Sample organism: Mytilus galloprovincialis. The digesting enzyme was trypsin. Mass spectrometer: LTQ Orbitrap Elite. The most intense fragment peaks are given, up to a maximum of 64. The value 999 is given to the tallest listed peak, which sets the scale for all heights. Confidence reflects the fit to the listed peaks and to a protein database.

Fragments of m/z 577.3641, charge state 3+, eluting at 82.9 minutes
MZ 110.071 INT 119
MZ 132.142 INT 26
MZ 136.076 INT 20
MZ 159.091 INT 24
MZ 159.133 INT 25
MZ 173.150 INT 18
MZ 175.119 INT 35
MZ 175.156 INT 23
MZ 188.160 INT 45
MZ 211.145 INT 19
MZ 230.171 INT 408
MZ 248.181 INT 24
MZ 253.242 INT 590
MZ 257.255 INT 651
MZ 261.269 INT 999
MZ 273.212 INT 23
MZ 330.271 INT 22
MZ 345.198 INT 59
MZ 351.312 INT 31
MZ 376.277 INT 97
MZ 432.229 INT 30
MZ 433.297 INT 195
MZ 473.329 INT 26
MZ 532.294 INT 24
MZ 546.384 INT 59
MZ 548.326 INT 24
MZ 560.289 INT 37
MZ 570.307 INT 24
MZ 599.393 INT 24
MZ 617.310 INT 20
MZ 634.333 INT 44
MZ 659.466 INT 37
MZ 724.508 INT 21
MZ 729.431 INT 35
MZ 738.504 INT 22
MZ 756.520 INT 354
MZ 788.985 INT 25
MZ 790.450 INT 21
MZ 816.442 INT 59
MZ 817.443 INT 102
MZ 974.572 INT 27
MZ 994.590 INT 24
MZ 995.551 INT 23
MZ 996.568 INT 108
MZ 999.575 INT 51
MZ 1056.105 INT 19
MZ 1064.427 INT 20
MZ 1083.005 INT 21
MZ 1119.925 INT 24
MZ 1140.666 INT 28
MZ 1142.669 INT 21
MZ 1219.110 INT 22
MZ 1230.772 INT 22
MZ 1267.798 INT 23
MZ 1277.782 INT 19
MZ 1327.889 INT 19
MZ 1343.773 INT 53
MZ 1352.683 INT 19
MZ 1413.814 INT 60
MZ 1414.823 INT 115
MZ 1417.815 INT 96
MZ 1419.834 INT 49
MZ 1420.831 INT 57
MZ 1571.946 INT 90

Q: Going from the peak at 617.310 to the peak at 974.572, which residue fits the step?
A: Between the peaks lies a gap of 357.262, matching lysine (K) with a TMT 6/10/11-plex tag, for which the residue mass is 357.258.

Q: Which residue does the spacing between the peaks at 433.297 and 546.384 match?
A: With a residue mass of 113.084, leucine or isoleucine (L/I) matches the gap of 113.087.

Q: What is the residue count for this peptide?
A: Residues: 10.

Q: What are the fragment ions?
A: 230.171 intact tag, 345.198 b1, 376.277 y1, 432.229 b2, 433.297 y2, 532.294 a3, 546.384 y3, 560.289 b3, 617.310 b4, 659.466 y4, 756.520 y5, 974.572 b5

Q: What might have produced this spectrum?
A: (+229.16)-DSQGK(+229.16)PLIGK(+229.16) 0.99

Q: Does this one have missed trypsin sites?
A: There are none.

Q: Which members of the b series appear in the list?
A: b1, b2, b3, b4 and b5.

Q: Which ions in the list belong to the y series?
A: y1, y2, y3, y4 and y5.